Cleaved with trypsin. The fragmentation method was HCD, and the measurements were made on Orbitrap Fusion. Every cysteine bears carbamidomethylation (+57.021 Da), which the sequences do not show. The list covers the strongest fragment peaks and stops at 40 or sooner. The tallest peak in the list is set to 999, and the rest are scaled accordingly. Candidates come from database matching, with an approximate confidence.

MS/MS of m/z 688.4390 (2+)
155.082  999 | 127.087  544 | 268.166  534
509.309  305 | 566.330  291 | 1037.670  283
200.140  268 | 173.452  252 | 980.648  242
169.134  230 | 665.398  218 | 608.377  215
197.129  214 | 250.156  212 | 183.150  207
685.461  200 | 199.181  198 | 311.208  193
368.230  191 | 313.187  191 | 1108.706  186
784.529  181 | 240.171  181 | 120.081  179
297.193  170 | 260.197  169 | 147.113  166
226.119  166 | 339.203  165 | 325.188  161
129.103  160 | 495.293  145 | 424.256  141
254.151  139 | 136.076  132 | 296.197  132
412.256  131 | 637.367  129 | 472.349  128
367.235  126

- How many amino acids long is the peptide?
  Its length is 15 residues.

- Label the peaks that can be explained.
  127.087 is a2 | 129.103 is y1-H2O | 147.113 is y1 | 155.082 is b2 | 169.134 is internal PV-CO | 197.129 is internal PV | 226.119 is internal AGP | 240.171 is a3 | 250.156 is b3-H2O | 254.151 is internal GPV | 260.197 is y2 | 268.166 is b3 | 296.197 is internal PVV | 311.208 is a4 | 313.187 is internal VAAA | 325.188 is internal AGPV | 339.203 is b4 | 367.235 is internal PVVA | 472.349 is y4 | 509.309 is internal PVVAAA | 685.461 is y7 | 784.529 is y8 | 980.648 is y10 | 1037.670 is y11 | 1108.706 is y12

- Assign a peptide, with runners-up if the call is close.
  GPLAGPVVAAAVILK (high, 99%)

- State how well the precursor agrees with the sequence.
  +2.6 ppm, based on a calculated m/z of 688.4372.

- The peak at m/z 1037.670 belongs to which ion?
  The ion observed at m/z 1037.670 is y11. It represents the last 11 residues (GPVVAAAVILK), charge 1+.

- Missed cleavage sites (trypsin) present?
  None.